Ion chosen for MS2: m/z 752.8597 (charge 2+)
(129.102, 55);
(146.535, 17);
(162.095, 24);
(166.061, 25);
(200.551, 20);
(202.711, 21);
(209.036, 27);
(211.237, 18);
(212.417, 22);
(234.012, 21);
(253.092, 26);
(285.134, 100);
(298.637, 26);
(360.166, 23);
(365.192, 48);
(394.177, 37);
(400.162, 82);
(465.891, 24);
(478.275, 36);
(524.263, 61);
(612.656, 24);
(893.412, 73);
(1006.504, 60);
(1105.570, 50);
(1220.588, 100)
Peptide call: FHDVLGNERPSAY
Match confidence: fairly high
Modified residues: none; Calculated monoisotopic mass: 1503.7106 Da; Intensity explained: 48%; Bonds covered: 4 of 12; Neutral mass: 1503.705 Da; Residues the ladder does not order: F1-H2, G6-Y13
Fragment assignments: 285.134 [b2], 1220.588 [y11], 400.162 [b3], 893.412 [y8], 1006.504 [y9], 1105.570 [y10], 253.092 [internal HD]

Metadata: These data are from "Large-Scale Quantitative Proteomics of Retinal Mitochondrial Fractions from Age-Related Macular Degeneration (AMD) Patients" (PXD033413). Sample source (organism): Homo sapiens. Cleavage enzyme: trypsin. What were the spectra measured on? Orbitrap Fusion Lumos.